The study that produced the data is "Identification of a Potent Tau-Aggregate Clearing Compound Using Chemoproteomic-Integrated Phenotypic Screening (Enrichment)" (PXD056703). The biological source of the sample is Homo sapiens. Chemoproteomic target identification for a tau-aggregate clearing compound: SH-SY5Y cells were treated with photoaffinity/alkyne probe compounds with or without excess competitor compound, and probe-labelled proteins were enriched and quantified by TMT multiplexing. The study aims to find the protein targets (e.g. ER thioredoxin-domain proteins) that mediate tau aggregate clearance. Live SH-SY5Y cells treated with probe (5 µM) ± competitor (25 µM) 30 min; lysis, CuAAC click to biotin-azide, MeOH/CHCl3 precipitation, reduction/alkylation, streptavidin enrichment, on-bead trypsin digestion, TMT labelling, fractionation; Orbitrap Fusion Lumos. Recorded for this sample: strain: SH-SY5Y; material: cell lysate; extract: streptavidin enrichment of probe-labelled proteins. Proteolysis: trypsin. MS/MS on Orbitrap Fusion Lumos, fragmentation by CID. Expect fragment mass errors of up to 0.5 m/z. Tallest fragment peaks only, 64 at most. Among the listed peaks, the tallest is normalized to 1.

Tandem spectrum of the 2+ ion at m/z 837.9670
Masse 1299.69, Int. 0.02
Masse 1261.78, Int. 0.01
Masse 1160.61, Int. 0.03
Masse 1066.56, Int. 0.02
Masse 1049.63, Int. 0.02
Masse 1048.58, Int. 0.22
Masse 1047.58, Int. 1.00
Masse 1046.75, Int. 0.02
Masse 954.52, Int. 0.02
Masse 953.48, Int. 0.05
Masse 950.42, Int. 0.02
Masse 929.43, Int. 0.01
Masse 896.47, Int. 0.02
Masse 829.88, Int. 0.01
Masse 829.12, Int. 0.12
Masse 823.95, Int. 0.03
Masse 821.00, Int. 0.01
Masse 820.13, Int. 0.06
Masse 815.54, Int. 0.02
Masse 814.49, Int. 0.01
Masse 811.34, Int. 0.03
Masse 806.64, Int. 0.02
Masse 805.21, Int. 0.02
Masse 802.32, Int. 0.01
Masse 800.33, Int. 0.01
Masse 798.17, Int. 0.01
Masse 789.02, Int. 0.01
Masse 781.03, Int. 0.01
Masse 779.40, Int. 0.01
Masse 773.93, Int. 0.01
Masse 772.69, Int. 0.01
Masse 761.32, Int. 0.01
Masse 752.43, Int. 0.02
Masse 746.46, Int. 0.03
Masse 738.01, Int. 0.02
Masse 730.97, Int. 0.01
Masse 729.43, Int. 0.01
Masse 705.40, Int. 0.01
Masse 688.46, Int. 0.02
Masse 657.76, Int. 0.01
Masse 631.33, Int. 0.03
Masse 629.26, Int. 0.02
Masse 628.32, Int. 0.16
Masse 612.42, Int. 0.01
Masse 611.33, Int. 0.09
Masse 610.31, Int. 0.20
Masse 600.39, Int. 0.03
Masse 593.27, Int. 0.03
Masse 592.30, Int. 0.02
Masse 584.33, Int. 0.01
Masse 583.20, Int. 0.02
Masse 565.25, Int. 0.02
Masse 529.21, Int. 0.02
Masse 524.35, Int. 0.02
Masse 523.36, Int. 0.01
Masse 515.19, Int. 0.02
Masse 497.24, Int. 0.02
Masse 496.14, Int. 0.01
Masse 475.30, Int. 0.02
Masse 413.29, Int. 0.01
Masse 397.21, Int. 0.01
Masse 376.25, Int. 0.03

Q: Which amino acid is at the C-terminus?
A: Lysine [K].

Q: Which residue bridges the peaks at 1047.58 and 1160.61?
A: The residue mass of leucine or isoleucine (L/I) is 113.08, which matches the gap of 113.03.

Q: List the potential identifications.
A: AEVNTIPGFDGVVK[+229.1629]
Conf.: 99%
Runners-up: none found

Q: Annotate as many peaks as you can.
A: {"y1": 376.25, "y2": 475.30, "y8(2+)": 524.35, "a6": 600.39, "b6-H2O": 610.31, "b6": 628.32, "b6 M+1": 629.26, "y11(2+)": 688.46, "y12(2+)": 738.01, "y5": 746.46, "prec-H2O(2+)": 829.12, "y8": 1047.58, "y8 M+1": 1048.58, "y9": 1160.61, "b13": 1299.69}

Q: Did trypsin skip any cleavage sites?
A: Zero missed sites.

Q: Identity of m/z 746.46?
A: It is y5 at m/z 746.46: the last 5 residues (DGVVK), charge 1+.